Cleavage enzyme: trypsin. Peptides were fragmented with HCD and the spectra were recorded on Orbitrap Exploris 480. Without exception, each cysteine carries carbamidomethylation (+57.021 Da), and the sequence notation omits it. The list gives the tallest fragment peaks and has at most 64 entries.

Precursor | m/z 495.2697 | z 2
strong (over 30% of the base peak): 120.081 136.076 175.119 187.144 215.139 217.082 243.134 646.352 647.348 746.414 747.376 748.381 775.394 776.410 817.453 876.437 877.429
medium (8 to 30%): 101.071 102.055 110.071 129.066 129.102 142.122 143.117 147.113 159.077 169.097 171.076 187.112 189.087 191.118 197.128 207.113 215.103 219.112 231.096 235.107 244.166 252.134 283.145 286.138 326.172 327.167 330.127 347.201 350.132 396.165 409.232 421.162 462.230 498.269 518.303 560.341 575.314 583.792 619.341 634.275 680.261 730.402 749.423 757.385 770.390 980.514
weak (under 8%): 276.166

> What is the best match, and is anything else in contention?
ITEAIDTAR
Estimated probability: 0.99

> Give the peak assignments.
187.144 -> a2+; 775.394 -> y7+; 215.139 -> b2+; 876.437 -> y8+; 646.352 -> y6+; 175.119 -> y1+; 462.230 -> y4+; 575.314 -> y5+; 197.128 -> b2-H2O+; 102.055 -> immonium E; 347.201 -> y3+; 326.172 -> b3-H2O+; 757.385 -> y7-H2O+